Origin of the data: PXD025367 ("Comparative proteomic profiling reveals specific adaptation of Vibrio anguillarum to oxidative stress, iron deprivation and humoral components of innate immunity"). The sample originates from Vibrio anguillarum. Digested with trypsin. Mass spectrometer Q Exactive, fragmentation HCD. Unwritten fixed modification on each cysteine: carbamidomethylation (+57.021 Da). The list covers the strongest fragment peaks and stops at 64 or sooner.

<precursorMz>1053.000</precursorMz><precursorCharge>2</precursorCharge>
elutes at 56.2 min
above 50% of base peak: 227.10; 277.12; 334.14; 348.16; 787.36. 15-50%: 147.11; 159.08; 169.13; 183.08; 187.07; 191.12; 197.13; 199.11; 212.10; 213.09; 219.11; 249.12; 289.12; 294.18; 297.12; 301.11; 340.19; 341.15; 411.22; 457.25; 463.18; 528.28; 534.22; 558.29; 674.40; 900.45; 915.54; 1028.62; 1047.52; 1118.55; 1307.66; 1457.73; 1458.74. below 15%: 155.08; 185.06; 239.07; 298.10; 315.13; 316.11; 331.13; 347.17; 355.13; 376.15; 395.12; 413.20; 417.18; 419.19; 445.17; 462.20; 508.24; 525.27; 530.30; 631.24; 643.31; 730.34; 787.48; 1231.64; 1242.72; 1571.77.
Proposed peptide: DAFEANPEIAFLGSDAYFK - very strong
Modified residues: none; Chemical formula: C98H137N21O31; Calculated monoisotopic mass: 2103.9789 Da; Bond coverage: 16 of 18; Organism: Vibrio anguillarum; Measured neutral mass: 2103.985 Da; Residues whose order the peaks leave open: D1-A2, P7-E8
Annotation: y1+ (147.11), a2+ (159.08), b2+ (187.07), y2+ (294.18), int. EAN-H2O (297.12), int. EAN (315.13), int. GSDA (331.13), b3+ (334.14), int. PEI (340.19), int. NPE (341.15), int. AFE (348.16), int. PEIA (411.22), int. AFEA (419.19), b4-H2O+ (445.17), y3+ (457.25), int. FEAN (462.20), b4+ (463.18), y4+ (528.28), b5+ (534.22), int. PEIAF (558.29), b6-NH3+ (631.24), y5+ (643.31), y6+ (730.34), y7+ (787.36), y8+ (900.45), y9+ (1047.52), y10+ (1118.55), y11+ (1231.64), y13+ (1457.73), y13+ isotope (1458.74), y14+ (1571.77)
Likely also present: IITDVHTEAQAQPVSEVVDVIQLPAFLAR [z=3] - y6+ (674.40), y7+ (787.48), y8+ (915.54), y9+ (1028.62), y11+ (1242.72), b12+ (1307.66)